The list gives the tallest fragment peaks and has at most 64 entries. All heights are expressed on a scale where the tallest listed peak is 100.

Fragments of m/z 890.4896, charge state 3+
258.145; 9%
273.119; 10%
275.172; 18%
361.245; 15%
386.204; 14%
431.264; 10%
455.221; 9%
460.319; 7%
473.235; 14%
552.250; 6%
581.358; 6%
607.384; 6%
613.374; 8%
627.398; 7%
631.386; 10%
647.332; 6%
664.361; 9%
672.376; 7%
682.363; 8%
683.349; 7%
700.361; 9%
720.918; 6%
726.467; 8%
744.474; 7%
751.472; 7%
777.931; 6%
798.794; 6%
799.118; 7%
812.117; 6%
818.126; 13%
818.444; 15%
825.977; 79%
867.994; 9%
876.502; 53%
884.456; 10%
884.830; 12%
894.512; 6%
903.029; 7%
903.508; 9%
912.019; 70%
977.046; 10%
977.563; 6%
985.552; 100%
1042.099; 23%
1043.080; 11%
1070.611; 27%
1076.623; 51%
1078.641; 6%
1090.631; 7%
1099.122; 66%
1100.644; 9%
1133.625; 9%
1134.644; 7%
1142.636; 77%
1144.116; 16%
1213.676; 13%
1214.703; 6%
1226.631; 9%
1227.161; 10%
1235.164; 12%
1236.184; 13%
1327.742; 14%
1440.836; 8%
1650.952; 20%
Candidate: SLGQSGGLFATPIINHPEVGILGVHR
Confidence in the match: confident, 99%
Modified residues: none | Chemical formula: C120H193N35O34 | Protein match: Dihydrolipoamide acetyltransferase component of pyruvate dehydrogenase complex (MXAN_4217, Q1D4N1) | Protein positions: 335-360 | Species: Myxococcus xanthus | Cleavage: one end was not made by the enzyme
Identified fragments: y18++ 985.55; y15++ 825.98; y22++ 1142.64; y17++ 912.02; y21++ 1099.12; y16++ 876.50; y10+ 1076.62; y20++ 1070.61; y19++ 1042.10; y15+ 1650.95; b5+ 473.24; y12+ 1327.74; b4+ 386.20; y11+ 1213.68; prec-NH3+++ 884.83; y24++ 1235.16; y18-NH3++ 977.05; GQS internal 273.12; y12++ 664.36; b5-H2O+ 455.22; b8+ 700.36; y17-NH3++ 903.51; y22-H2O++ 1133.63; b3+ 258.15; y16-NH3++ 867.99; b8-H2O+ 682.36; y17-H2O++ 903.03; b8-NH3+ 683.35; y7+ 751.47; y13++ 720.92; y5+ 581.36

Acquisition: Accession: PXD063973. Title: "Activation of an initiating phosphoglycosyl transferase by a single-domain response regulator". Species of origin: Myxococcus xanthus DK 1622. The sample: strain: DK1622 background; material: cells. The protease here was trypsin. Mass spectrometer: Orbitrap Exploris 480. Fragmentation method: HCD.